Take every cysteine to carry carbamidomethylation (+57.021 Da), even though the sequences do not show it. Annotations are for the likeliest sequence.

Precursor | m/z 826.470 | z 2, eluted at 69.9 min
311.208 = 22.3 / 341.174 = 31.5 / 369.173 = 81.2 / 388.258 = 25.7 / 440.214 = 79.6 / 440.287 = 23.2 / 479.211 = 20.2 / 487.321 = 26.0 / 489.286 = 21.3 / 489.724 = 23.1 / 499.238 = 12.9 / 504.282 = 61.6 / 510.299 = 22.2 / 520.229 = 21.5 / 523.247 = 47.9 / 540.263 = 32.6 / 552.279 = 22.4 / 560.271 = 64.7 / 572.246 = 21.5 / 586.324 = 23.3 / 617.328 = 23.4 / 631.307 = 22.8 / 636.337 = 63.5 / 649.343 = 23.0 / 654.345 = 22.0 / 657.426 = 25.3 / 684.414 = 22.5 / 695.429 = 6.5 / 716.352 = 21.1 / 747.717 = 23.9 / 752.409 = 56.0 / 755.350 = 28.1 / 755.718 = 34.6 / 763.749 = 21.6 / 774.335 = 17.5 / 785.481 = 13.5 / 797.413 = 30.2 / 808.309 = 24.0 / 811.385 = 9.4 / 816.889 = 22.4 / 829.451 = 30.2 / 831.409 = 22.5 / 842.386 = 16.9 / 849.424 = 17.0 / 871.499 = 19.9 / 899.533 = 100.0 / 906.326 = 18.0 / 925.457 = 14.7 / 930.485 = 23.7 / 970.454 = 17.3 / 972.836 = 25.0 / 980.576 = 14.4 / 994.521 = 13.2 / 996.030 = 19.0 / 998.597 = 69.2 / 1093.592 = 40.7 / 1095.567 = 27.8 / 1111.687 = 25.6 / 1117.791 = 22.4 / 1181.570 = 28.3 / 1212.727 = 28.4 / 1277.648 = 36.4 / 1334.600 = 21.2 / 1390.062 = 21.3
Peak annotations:
- 388.26: y3
- 487.32: y4
- 657.43: y6
- 785.48: y7
- 899.53: y8
- 998.60: y9
- 1111.69: y10
- 1212.73: y11
- 369.17: b4
- 440.21: b5
- 654.35: b7
- 523.25: b6-H2O
- 636.34: b7-H2O
Ranking: {"(pyro)-QSAVATLVNQVAVLQK": 0.99}
Mods: cyclisation to pyroglutamate on the N-terminus
Formula: C73H126N20O23
Calculated mass: 1650.9305 Da
Intensity explained: 33%
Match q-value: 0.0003
Measured neutral mass: 1650.925 Da

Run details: Origin (species): Arabidopsis thaliana. Sample details: extract: IgG bead affinity purification, in-gel tryptic digest. Protein digestion was performed with trypsin. Spectrometer: maXis.